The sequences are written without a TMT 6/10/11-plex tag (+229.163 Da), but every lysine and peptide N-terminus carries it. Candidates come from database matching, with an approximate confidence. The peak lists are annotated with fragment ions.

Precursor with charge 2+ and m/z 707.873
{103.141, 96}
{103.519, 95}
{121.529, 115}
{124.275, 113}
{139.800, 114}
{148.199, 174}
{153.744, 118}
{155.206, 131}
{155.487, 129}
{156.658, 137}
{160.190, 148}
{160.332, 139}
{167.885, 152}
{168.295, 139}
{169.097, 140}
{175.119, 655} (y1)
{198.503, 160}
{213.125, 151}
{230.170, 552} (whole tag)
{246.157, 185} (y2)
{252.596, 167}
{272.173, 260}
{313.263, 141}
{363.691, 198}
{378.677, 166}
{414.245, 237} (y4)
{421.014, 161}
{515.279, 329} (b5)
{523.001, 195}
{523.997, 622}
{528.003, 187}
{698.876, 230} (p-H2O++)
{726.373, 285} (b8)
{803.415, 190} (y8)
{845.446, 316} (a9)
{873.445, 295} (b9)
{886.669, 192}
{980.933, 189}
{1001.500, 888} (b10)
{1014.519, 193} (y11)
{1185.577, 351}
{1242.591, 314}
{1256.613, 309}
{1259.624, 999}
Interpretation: GGGGGPGGFQPAAR - 0.99
Mods: only the fixed ones
Monoisotopic mass: 1413.7316 Da
Explained intensity: 39%
Protein's organism: Canis lupus
Neutral mass: 1413.731 Da
Order not shown by the fragments: G1-G3, P11-A12

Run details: Taxonomy: Canis lupus familiaris. Sample conditions: strain: MDCK-II. Digestion protease: trypsin. Instrument of acquisition: Orbitrap Fusion Lumos.